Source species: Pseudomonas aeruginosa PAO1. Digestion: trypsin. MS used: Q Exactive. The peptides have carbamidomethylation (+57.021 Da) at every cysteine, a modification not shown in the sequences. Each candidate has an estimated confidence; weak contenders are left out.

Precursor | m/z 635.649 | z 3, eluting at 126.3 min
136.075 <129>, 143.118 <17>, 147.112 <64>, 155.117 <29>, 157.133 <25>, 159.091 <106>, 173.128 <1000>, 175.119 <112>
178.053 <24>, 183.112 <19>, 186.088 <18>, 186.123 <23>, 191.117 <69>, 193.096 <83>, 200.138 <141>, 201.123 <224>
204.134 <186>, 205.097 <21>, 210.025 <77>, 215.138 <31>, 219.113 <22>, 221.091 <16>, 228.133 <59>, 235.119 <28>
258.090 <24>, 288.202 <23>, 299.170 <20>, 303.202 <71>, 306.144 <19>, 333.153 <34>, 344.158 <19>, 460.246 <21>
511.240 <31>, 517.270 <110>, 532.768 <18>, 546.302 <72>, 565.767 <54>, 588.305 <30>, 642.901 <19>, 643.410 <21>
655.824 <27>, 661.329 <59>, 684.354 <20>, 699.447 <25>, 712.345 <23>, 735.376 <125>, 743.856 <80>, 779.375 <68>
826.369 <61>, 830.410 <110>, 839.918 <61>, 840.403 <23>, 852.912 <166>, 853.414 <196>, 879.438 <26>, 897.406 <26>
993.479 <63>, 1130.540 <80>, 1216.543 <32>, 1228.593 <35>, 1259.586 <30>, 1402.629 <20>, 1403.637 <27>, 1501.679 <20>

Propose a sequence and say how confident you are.
TVFANLEHNFAN[+0.9840]GWVGK (prob. 0.99)

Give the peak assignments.
- 147.112: y1
- 159.091: imm W
- 173.128: a2
- 183.112: b2-H2O
- 186.088: int(AN)
- 186.123: y2-H2O
- 191.117: int(FA-CO)
- 200.138: int(NL-CO)
- 201.123: b2
- 204.134: y2
- 219.113: int(FA)
- 228.133: int(NL)
- 299.170: int(ANL)
- 303.202: y3
- 333.153: int(FAN)
- 546.302: y5
- 565.767: y10 2+
- 661.329: y6
- 743.856: y13 2+
- 779.375: y14 2+
- 852.912: y15 2+
- 853.414: y15 2+ isotope
- 879.438: y8
- 993.479: y9
- 1130.540: y10
- 1259.586: y11